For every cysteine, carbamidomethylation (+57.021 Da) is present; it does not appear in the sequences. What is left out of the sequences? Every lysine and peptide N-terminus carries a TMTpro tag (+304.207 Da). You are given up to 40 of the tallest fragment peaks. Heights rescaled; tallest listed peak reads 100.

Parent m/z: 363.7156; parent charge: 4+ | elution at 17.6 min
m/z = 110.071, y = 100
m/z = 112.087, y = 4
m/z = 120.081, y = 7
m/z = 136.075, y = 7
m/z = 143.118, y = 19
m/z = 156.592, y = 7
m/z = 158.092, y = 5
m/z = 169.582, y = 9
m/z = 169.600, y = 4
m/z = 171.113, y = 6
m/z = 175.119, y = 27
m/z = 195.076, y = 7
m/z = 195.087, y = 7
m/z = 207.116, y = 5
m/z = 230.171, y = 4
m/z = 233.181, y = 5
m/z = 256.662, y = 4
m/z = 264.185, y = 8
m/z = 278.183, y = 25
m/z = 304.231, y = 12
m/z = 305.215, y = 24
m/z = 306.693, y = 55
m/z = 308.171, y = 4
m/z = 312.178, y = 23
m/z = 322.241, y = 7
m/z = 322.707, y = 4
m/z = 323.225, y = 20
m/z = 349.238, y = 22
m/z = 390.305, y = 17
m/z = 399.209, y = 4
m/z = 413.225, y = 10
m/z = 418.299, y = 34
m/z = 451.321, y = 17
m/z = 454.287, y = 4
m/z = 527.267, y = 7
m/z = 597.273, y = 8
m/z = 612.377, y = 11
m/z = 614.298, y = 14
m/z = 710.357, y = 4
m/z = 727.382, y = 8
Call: IHGILSNTHR - 99%
Modified residues: only the fixed ones; Elemental formula: C57[13C]7H107N19[15N]2O17; Theoretical neutral mass: 1450.8329 Da; Protein match: Plexin domain-containing protein 2 (PLXDC2, Q6UX71); Organism: Homo sapiens; Precursor neutral mass: 1450.833 Da
Ion assignments: 110.071 [Imm-H], 112.087 [Imm-R-NH3], 143.118 [int(GI-CO)], 156.592 [y2²⁺], 158.092 [y1-NH3], 171.113 [int(GI)], 175.119 [y1], 195.087 [int(HG)], 207.116 [y3²⁺], 278.183 [b2²⁺], 305.215 [whole tag], 306.693 [b3²⁺], 308.171 [int(HGI)], 312.178 [y2], 390.305 [a1], 413.225 [y3], 418.299 [b1], 454.287 [b6-H2O²⁺], 527.267 [y4], 597.273 [y5-NH3], 612.377 [b3], 614.298 [y5], 710.357 [y6-NH3], 727.382 [y6]

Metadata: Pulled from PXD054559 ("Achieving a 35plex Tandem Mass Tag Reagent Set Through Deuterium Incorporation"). The sample is from Homo sapiens. Recorded for this sample: material: cells. Proteolysis was carried out with trypsin. The data were collected using HCD fragmentation.